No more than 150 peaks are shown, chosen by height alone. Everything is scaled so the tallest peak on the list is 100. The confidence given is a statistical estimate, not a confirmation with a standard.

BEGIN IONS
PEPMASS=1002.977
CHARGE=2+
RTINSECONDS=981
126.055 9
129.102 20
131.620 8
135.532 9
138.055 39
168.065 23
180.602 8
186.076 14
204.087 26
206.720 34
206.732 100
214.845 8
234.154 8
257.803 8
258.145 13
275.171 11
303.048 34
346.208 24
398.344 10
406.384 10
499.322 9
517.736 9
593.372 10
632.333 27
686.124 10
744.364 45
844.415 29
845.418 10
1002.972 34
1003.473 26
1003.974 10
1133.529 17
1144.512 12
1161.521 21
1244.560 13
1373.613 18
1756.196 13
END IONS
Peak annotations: {"275.171": "y2 +QK", "346.208": "y3 +A", "632.333": "y6 +NTA", "844.415": "y8 +PD", "1133.529": "y11 +ASM", "258.145": "b2 +KE", "744.364": "b6", "1161.521": "b10", "1373.613": "b12 +PD", "129.102": "y1-H2O", "1244.560": "y12-NH3", "1144.512": "b10-NH3", "1002.972": "prec++", "845.418": "y8 isotope", "1003.473": "prec++ isotope", "1003.974": "prec++ 2nd isotope"}
First choice: KERNTDQASMPDNTAAQK (probable, 90%)
Mods: none
Formula: C79H133N27O32S
Order not fixed by the main ion series: K1-E2, R3-D6, A8-M10, P11-D12, N13-A15, Q17-K18

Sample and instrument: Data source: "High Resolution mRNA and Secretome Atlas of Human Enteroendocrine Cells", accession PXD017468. Species of origin: Homo sapiens. The sample: material: organoid conditioned medium; treatment: forskolin; dose: 10 µM; time: 24 h secretion after 5 days differentiation; extract: 10 kDa filtrate, endogenous peptides. Proteolysis: trypsin. MS/MS on Q Exactive HF, fragmentation by HCD.